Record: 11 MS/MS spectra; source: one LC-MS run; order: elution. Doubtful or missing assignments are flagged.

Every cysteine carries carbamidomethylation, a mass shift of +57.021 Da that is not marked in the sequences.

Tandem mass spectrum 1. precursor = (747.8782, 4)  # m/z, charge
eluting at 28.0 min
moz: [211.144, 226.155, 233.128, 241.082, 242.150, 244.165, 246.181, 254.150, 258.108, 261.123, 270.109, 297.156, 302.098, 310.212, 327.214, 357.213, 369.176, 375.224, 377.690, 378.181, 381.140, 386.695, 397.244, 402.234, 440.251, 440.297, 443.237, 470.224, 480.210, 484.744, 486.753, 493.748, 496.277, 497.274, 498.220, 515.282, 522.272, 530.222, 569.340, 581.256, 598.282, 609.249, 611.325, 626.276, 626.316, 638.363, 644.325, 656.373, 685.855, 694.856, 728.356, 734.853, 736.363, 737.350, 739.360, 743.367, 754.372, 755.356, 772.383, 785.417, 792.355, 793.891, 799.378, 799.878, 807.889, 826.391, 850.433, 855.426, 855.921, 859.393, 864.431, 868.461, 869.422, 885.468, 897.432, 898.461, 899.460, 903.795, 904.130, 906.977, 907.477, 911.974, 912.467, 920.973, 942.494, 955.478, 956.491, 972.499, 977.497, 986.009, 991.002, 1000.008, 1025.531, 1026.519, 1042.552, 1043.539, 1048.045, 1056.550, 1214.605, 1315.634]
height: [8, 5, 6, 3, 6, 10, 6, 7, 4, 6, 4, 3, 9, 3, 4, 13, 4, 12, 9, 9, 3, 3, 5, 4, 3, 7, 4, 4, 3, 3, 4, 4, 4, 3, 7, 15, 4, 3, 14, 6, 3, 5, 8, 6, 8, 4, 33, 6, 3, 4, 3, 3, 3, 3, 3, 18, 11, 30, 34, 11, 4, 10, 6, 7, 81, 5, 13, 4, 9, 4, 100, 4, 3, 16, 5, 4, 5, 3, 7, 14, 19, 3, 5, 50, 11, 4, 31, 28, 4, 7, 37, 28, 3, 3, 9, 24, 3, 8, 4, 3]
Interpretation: unidentified
Measured neutral mass: 2987.484 Da

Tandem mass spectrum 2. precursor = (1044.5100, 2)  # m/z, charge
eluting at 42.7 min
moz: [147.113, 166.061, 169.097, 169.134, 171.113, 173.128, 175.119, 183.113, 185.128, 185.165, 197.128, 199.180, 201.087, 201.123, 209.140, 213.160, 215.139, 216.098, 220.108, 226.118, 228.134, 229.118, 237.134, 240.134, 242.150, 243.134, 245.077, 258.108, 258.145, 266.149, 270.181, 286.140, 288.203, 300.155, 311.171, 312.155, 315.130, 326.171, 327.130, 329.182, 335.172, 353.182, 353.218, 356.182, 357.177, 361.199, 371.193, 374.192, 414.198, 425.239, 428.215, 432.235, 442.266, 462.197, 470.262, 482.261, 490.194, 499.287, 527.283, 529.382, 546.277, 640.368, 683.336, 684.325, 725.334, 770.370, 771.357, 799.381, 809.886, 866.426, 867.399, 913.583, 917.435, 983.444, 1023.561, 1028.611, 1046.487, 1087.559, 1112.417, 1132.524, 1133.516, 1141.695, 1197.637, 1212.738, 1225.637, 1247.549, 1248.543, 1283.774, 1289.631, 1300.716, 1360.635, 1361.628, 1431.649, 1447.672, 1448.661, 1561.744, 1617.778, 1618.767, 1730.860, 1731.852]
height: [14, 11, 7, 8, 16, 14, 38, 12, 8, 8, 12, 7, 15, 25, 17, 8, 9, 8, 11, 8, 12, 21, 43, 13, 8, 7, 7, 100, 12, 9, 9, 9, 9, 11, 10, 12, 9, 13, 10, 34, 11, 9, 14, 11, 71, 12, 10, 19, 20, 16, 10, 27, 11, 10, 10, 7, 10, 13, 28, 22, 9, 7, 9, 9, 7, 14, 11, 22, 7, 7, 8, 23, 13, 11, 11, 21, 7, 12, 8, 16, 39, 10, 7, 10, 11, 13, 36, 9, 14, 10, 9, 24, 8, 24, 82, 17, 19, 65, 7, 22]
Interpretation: no reliable match
Measured neutral mass: 2087.005 Da

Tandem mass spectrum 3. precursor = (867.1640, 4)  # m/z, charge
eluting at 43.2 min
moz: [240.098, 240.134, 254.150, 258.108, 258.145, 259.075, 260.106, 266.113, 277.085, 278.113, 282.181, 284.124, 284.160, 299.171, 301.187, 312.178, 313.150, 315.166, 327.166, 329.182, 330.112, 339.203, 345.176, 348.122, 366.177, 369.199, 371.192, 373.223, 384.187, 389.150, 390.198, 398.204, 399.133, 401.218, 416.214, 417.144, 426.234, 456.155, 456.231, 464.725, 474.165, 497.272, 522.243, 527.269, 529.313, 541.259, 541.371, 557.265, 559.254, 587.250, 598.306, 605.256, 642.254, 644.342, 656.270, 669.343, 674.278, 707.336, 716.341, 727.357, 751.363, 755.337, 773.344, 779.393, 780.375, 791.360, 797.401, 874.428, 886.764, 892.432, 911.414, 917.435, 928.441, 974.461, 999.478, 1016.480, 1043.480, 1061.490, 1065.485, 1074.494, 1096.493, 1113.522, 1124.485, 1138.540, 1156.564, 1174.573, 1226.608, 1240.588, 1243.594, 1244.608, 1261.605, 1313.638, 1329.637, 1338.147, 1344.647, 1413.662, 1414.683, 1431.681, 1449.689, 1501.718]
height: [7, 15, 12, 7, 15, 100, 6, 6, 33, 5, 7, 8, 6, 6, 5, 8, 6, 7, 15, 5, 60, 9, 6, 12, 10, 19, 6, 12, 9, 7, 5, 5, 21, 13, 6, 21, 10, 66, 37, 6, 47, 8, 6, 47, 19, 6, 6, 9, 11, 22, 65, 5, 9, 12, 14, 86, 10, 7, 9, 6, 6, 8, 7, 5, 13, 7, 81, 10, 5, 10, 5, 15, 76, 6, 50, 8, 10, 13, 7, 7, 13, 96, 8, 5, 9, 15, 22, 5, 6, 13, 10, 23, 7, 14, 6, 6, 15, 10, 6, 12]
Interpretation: unknown
Measured neutral mass: 3464.627 Da

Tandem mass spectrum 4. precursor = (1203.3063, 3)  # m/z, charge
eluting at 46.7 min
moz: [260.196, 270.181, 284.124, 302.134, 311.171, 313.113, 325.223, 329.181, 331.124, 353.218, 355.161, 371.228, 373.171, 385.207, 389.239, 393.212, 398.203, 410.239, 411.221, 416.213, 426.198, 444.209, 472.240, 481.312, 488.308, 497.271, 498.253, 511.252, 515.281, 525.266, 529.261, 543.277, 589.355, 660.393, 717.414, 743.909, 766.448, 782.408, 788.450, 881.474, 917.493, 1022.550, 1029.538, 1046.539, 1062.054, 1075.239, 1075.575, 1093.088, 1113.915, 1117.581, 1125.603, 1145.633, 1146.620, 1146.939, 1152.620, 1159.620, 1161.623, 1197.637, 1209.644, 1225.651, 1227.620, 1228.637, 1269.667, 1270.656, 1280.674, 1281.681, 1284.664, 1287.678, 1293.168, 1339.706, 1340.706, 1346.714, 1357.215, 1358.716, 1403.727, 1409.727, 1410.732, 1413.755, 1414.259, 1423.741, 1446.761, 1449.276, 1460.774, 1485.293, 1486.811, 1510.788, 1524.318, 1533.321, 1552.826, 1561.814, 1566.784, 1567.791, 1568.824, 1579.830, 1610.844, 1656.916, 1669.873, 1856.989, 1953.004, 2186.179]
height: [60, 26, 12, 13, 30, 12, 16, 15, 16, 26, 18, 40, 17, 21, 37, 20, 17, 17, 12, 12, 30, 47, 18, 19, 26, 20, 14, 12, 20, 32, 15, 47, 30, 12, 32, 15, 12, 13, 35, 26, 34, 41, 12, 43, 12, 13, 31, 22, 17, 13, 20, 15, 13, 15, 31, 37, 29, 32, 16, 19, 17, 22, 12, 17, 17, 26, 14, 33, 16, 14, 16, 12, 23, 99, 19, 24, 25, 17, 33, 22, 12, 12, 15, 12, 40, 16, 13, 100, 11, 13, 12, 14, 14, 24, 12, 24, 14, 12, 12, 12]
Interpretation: no peptide assigned
Measured neutral mass: 3606.897 Da

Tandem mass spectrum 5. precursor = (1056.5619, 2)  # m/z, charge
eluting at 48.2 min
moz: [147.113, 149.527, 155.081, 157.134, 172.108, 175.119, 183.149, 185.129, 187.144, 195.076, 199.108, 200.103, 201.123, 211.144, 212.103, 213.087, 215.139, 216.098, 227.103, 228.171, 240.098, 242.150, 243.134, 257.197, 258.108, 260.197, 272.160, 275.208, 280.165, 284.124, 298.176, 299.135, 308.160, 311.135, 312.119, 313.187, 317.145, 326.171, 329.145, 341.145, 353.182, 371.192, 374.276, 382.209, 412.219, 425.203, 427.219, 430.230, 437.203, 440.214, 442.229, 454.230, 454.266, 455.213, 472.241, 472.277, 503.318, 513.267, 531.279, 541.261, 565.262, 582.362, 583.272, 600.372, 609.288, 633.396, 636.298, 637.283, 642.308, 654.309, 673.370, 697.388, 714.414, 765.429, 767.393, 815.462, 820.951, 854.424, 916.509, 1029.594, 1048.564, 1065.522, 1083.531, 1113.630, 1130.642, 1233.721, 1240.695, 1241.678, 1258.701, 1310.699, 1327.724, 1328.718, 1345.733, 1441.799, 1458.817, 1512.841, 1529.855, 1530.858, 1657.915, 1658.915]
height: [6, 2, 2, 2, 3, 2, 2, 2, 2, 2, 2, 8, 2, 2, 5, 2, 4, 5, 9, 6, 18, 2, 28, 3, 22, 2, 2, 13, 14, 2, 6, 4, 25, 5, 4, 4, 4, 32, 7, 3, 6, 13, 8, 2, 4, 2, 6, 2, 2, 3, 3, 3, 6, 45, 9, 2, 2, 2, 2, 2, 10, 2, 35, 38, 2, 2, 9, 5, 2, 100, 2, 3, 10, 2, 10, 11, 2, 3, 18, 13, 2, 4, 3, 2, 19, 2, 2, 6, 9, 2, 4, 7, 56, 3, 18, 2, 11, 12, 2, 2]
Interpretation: no peptide assigned
Measured neutral mass: 2111.109 Da

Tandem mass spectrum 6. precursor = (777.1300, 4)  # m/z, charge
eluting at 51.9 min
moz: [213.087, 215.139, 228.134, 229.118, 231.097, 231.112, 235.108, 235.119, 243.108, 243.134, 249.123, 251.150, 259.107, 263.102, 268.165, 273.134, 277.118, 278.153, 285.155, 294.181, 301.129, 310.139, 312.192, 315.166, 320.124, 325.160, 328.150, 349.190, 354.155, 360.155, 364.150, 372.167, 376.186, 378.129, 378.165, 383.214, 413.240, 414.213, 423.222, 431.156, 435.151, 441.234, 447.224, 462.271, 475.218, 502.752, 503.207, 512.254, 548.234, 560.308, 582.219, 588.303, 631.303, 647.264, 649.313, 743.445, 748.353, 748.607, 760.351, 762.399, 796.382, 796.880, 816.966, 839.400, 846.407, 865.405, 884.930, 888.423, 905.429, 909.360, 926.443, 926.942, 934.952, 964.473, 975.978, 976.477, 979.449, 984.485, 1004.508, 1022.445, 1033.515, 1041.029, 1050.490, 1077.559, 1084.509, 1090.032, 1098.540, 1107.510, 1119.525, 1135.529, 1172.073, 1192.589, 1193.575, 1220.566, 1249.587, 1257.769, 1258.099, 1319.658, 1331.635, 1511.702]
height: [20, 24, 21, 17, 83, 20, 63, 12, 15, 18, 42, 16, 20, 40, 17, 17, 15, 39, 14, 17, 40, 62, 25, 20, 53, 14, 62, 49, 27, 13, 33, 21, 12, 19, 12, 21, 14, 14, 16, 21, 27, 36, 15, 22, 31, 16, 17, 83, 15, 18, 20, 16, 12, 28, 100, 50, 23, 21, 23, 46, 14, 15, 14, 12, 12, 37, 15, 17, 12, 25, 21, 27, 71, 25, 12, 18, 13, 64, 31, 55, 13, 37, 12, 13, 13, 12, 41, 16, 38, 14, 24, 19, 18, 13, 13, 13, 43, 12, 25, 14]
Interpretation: no reliable match
Measured neutral mass: 3104.491 Da

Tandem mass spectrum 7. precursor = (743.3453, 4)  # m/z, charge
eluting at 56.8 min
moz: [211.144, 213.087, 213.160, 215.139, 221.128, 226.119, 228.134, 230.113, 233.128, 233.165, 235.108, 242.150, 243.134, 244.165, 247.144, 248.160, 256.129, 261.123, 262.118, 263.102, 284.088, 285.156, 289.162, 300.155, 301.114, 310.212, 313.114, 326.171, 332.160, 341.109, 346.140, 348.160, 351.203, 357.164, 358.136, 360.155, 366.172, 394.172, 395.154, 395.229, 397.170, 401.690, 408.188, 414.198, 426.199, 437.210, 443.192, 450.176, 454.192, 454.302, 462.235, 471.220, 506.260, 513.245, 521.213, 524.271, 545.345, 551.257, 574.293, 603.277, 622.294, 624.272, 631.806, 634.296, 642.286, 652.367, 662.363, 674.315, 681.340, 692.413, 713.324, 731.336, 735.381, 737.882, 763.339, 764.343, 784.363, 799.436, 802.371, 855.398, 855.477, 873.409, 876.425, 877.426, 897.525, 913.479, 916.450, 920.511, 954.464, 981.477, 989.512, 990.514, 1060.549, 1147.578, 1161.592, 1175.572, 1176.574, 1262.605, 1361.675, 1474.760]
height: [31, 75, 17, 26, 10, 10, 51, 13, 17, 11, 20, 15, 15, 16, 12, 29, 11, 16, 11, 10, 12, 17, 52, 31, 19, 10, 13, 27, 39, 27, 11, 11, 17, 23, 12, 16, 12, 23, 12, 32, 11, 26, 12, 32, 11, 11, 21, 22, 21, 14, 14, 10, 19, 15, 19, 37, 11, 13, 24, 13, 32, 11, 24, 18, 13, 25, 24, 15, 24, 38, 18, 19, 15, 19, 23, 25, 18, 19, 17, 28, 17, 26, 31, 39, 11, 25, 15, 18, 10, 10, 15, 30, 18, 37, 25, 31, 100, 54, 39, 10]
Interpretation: no peptide assigned
Measured neutral mass: 2969.352 Da

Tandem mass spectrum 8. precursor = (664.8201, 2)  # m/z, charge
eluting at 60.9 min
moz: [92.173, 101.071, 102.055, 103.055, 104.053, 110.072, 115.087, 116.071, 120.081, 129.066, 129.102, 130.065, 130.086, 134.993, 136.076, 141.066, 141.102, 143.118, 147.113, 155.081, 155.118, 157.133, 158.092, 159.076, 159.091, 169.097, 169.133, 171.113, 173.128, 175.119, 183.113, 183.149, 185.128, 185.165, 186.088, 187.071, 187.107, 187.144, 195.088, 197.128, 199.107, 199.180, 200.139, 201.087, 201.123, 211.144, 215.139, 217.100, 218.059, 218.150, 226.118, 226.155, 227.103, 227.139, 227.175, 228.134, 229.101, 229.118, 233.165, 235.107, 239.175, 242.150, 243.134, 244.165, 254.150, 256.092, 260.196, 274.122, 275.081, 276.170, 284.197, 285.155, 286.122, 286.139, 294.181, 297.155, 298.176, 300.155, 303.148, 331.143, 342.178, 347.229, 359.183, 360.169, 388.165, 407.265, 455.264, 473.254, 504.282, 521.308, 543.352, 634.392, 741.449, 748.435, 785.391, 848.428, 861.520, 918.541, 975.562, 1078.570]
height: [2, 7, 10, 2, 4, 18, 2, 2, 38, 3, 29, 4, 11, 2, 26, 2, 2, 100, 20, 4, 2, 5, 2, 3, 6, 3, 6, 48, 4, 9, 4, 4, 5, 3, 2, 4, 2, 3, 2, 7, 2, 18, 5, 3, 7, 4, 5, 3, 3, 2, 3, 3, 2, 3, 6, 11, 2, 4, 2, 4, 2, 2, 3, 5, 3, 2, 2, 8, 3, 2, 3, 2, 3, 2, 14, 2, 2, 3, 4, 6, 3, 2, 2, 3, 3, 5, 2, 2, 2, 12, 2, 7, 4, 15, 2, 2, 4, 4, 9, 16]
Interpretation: none found
Measured neutral mass: 1327.626 Da

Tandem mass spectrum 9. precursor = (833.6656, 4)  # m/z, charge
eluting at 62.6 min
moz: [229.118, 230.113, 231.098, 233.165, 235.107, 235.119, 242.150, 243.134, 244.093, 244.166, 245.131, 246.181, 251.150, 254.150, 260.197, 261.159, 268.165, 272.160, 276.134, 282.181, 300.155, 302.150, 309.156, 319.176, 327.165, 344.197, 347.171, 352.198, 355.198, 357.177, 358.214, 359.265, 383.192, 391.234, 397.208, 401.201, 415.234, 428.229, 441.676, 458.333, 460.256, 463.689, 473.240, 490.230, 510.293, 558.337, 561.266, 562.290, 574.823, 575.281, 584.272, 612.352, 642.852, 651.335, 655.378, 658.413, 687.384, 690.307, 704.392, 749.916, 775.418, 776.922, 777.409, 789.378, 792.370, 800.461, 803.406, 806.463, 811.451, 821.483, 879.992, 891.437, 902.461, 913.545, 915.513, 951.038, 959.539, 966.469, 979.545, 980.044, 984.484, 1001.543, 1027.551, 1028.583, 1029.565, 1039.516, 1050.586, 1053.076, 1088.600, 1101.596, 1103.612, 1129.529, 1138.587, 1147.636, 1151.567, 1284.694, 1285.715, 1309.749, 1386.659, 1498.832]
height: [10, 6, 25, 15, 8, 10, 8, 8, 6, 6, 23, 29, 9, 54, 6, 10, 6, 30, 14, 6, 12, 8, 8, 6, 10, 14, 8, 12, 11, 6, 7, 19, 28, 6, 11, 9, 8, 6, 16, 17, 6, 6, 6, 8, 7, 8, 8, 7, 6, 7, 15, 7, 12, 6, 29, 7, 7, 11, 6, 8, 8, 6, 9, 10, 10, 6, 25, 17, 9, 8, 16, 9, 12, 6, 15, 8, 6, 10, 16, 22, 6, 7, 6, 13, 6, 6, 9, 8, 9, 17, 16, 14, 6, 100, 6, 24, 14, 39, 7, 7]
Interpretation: no reliable match
Measured neutral mass: 3330.633 Da
Seems to contain ions of: MIIPALDLIEGQVVR, charge 2, m/z 833.98; its peaks: 245.131: b2, 358.214: b3, 558.337: y5, 800.461: y7, 913.545: y8, 1309.749: y12

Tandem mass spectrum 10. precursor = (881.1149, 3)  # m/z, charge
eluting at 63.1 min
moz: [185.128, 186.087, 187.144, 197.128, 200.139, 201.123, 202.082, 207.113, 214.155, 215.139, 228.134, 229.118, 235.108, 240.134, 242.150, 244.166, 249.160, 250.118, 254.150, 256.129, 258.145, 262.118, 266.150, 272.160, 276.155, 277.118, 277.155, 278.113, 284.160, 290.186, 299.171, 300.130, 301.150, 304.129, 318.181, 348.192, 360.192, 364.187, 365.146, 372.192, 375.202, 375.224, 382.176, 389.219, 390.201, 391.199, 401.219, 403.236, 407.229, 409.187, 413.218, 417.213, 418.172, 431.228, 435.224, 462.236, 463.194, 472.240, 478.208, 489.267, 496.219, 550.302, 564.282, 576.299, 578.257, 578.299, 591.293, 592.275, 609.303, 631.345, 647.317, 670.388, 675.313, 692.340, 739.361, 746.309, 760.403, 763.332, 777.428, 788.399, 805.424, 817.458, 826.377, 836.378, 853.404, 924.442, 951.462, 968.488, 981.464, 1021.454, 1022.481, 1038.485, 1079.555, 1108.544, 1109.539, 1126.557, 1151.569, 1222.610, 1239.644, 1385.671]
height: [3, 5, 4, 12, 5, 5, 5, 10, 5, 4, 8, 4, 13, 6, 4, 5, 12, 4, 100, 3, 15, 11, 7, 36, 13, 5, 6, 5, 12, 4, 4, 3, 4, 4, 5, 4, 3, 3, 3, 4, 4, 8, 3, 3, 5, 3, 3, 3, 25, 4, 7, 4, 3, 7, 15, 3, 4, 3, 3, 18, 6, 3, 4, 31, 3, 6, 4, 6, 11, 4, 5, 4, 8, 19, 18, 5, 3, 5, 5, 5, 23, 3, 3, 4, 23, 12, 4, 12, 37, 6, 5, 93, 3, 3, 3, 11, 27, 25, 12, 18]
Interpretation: none found
Measured neutral mass: 2640.323 Da

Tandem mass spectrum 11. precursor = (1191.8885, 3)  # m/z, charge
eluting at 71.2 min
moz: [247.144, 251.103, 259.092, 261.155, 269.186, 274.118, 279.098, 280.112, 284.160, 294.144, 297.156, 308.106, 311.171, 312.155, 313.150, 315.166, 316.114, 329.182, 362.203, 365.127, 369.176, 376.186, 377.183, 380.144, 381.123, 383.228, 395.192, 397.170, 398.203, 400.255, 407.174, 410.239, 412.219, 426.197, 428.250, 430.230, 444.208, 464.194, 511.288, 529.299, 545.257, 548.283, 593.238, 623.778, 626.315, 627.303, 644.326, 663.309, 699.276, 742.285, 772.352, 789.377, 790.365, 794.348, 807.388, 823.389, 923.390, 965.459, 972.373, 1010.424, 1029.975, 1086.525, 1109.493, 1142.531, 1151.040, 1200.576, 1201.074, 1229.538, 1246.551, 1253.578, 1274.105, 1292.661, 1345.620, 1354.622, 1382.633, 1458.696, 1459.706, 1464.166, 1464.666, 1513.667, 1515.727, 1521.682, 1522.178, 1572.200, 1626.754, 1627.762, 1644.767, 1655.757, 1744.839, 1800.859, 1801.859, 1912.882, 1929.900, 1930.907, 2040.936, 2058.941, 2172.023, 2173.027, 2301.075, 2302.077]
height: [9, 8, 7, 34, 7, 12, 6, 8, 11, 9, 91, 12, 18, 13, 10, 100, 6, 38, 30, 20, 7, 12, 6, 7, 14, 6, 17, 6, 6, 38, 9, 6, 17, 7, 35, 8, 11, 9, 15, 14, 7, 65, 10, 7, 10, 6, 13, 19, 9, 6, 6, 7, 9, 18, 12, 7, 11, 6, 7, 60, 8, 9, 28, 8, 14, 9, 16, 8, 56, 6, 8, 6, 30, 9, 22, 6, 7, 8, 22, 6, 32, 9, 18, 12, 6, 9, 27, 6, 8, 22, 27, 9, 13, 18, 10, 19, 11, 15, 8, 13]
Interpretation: STQIVDVEM(ox)HSIVSGQTMFGHEMSRFDVSFR
Conf.: 30%
Alternatives: STQIVDVEMHSIVSGQTM(ox)FGHEMSRFDVSFR, probability 20%; STQIVDVEMHSIVSGQTMFGHEM(ox)SRFDVSFR, probability 5%
The peaks do not settle the modification site.
Measured neutral mass: 3572.644 Da
Ions assigned (top candidate): 312.155: y5^2, 377.183: y6-NH3^2, 412.219: b4-H2O, 430.230: b4, 511.288: b5-H2O, 529.299: b5, 626.315: b6-H2O, 627.303: b6-NH3, 644.326: b6, 1109.493: y19^2, 1142.531: b21-NH3^2, 1151.040: b21^2, 1200.576: y21-H2O^2, 1201.074: y21-NH3^2, 1626.754: b29^2, 2301.075: b21, 2302.077: b21 13C

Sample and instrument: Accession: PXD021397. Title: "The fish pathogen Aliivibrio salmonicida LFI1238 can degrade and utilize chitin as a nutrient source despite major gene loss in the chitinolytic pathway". Sample from Aliivibrio salmonicida LFI1238. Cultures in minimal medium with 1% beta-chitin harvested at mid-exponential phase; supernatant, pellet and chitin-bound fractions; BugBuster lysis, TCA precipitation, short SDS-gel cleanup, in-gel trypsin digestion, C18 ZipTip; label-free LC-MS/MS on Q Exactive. The sample: strain: LFI1238; medium: minimal medium with 1% beta-chitin as sole carbon source; time: mid-exponential phase. Proteolysis was carried out with trypsin. Measured on Q Exactive (HCD).